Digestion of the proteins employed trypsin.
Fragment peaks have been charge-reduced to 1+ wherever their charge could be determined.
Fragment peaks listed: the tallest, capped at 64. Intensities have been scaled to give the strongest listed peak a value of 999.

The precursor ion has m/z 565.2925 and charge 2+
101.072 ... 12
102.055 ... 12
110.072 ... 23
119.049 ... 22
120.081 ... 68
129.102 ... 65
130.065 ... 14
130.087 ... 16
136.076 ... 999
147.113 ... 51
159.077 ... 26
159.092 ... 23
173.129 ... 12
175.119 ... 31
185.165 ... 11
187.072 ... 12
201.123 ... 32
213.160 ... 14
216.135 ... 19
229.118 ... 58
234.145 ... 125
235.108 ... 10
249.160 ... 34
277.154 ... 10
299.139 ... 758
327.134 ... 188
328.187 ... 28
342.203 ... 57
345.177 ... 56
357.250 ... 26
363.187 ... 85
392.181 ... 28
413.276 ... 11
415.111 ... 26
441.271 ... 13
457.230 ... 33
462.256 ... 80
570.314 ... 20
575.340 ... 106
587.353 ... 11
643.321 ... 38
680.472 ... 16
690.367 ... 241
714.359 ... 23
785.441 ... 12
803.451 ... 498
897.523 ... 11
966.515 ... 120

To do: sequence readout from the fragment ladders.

Precursor record: m/z 565.2925 | charge 2+ | neutral mass 1128.570 Da.

In the y series, reading runs from the C-terminus and begins at water plus a proton (19.018):
y1 147.113: +128.095 = K
y2 234.145: +87.032 = S
y3 363.187: +129.042 = E
y4 462.256: +99.069 = V
y5 575.340: +113.084 = L/I
y6 690.367: +115.027 = D
y7 803.451: +113.084 = L/I
y8 966.515: +163.064 = Y
End of the y ladder to MH+: 163.06 = Y

The peptide that matches is YYIDIVESK, with a calculated mass of 1128.570 Da. Telling L from I takes more than these masses.

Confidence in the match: very strong, 99%
Explained peaks: Imm-E at 102.055, y1-H2O at 129.102, y1-NH3 at 130.087, Imm-Y at 136.076, y1 at 147.113, int IV-CO at 185.165, int ID-CO at 201.123, int IV at 213.160, y2-H2O at 216.135, int ID at 229.118, y2 at 234.145, int YI-CO at 249.160, int YI at 277.154, a2 at 299.139, b2 at 327.134, int DIV at 328.187, int IDI at 342.203, y3-H2O at 345.177, y3 at 363.187, int YID at 392.181, int IDIV at 441.271, int DIVE at 457.230, y4 at 462.256, y5 at 575.340, y6 at 690.367, y7-H2O at 785.441, y7 at 803.451, y8 at 966.515